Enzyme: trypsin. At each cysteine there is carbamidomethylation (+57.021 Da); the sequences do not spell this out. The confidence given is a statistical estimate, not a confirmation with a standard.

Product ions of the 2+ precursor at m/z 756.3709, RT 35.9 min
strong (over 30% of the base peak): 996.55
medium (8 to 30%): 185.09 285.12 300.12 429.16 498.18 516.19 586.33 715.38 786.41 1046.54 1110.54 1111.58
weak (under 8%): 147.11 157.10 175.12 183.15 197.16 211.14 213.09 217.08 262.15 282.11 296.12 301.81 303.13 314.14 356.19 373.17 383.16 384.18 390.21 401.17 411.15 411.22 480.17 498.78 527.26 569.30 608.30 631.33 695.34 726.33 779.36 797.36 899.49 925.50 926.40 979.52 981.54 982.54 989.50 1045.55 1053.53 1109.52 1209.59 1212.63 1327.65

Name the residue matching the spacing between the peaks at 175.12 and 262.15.
Gap: 87.03 | Match: serine (S) | Residue mass: 87.03

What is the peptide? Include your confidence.
SPDTDPLAEPVQSR (99%)

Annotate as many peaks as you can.
157.10 (a2), 175.12 (y1), 183.15 (PL-28 internal), 185.09 (b2), 211.14 (PL internal), 213.09 (PD internal), 217.08 (DT internal), 262.15 (y2), 282.11 (b3-18), 296.12 (PDT-18 internal), 300.12 (b3), 314.14 (PDT internal), 373.17 (a4), 383.16 (b4-18), 390.21 (y3), 401.17 (b4), 411.22 (PLAE internal), 429.16 (PDTD internal), 498.18 (b5-18), 498.78 (y9^2), 516.19 (b5), 569.30 (y5-17), 586.33 (y5), 715.38 (y6), 726.33 (b7), 779.36 (b8-18), 786.41 (y7), 797.36 (b8), 899.49 (y8), 926.40 (b9), 979.52 (y9-17), 996.55 (y9), 1111.58 (y10), 1212.63 (y11), 1327.65 (y12)

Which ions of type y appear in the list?
y1, y2, y3, y5, y6, y7, y8, y9, y10, y11 and y12.

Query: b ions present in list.
b2, b3, b4, b5, b7, b8 and b9.

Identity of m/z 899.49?
The annotation at m/z 899.49 is y8, which stands for the last 8 residues (LAEPVQSR), charge 1+.